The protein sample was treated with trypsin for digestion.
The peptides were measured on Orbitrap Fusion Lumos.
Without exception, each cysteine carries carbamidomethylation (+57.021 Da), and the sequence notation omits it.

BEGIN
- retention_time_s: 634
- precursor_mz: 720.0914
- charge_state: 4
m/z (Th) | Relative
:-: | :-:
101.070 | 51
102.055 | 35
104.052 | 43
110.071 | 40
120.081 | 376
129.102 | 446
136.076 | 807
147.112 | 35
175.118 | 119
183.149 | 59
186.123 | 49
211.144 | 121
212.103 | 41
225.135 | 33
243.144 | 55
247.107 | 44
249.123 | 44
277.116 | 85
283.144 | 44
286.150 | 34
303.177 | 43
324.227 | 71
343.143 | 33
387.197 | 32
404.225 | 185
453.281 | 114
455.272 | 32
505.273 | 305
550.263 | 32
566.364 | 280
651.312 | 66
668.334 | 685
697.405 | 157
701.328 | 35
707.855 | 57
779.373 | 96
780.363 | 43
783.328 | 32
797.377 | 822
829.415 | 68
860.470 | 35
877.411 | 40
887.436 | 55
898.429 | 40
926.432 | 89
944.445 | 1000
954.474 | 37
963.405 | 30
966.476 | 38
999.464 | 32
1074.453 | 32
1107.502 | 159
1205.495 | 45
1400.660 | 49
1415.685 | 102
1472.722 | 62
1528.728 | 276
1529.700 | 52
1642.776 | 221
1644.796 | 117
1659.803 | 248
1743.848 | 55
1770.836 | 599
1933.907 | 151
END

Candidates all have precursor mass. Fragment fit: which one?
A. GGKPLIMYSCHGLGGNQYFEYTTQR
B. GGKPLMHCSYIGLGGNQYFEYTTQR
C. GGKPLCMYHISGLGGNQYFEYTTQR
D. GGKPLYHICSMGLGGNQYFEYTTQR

GGKPLIMYSCHGLGGNQYFEYTTQR, option A.

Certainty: very high, 99%
Ions assigned: imm(Q) 101.070, imm(E) 102.055, imm(M) 104.052, imm(H) 110.071, imm(F) 120.081, imm(Y) 136.076, y1 175.118, int PL-CO 183.149, int GK 186.123, int PL 211.144, b3-H2O 225.135, b3 243.144, int FE-CO 249.123, int FE 277.116, y2-NH3 286.150, y2 303.177, int PLI 324.227, y3-NH3 387.197, y3 404.225, b5 453.281, y4 505.273, b6 566.364, b12(2+) 651.312, y5 668.334, b7 697.405, b13(2+) 707.855, y6-H2O 779.373, y6 797.377, b8 860.470, b17-NH3(2+) 877.411, y7-H2O 926.432, y7 944.445, y8 1107.502, b15 1528.728, b16 1642.776, b17 1770.836, b18 1933.907